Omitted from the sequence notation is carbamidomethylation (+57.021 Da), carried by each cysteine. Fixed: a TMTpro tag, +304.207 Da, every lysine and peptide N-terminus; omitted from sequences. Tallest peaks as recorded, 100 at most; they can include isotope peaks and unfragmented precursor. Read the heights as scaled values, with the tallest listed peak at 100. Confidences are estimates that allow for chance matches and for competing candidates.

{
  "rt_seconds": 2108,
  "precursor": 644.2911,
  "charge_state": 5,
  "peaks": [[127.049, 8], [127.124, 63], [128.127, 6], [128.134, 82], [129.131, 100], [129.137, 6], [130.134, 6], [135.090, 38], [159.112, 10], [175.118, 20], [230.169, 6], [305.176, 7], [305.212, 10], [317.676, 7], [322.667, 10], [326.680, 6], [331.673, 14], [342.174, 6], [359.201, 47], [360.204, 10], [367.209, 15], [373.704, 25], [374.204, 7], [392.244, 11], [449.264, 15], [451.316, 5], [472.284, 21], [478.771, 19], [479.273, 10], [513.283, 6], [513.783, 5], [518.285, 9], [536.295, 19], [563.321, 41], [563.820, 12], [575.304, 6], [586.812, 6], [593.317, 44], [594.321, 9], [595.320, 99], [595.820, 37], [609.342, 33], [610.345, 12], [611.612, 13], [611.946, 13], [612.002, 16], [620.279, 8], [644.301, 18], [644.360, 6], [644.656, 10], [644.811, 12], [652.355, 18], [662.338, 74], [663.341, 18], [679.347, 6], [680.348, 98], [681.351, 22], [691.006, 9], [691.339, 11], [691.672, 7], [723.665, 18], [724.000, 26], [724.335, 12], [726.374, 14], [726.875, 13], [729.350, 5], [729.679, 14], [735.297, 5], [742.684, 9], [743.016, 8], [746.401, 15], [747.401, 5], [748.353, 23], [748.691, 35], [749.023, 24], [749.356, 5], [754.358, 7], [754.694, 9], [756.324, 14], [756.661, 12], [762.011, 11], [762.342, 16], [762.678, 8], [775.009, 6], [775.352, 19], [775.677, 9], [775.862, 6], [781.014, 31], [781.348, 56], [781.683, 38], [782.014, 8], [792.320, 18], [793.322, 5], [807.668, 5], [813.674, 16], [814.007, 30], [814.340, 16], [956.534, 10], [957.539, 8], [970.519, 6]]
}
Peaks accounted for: y1 at 175.118, y3 at 359.201, y4 at 472.284, y5 at 609.342, y5 2+ at 305.176, y6 at 746.401, y6 2+ at 373.704, y8 at 956.534, y8 2+ at 478.771, y19 3+ at 756.324, b1 at 392.244, b2 at 449.264, b3 at 536.295, b4 at 593.317, b5 at 680.348, y3-NH3 at 342.174, y9-H3PO4 2+ at 513.283, y13-H3PO4 2+ at 726.374, b3-H2O at 518.285, b4-H2O at 575.304, b5-H2O at 662.338, a5 at 652.355, tag ion at 305.212, reporter ion at 127.124, reporter ion at 128.127, reporter ion at 128.134, reporter ion at 129.131, reporter ion at 129.137, reporter ion at 130.134, y3 M+1 at 360.204, y6 2+ M+1 at 374.204, y8 2+ M+1 at 479.273, y9-H3PO4 2+ M+1 at 513.783, b4 M+1 at 594.321, y5 M+1 at 610.345, b5-H2O M+1 at 663.341, b5 M+1 at 681.351, y13-H3PO4 2+ M+1 at 726.875, y6 M+1 at 747.401, y19 3+ M+1 at 756.661, y8 M+1 at 957.539
Best hit: SGSGSVGNGSSRYS[+79.9663]PSQNS[+79.9663]PIHHIPSR via the M+1 peak
Confidence: more likely than not
Competing matches: SGSGSVGNGS[+79.9663]SRYSPSQNS[+79.9663]PIHHIPSR via the M+1 peak [less likely]; SGSGSVGNGSS[+79.9663]RYSPSQNS[+79.9663]PIHHIPSR via the M+1 peak [less likely]
Too few site-determining ions to place the modification firmly.
Measured neutral mass: 3216.419 Da (M+1 peak)

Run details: Organisms in this study: Homo sapiens and Bos taurus. Sample details: strain: Expi293; material: cell line tryptic peptides; treatment: pooled quench conditions; extract: phosphopeptide enriched (Zr IMAC); pooled channels: Tris, hydroxylamine, methylamine quench. Proteolysis was carried out with trypsin. Fragmentation: HCD; instrument: Orbitrap Ascend.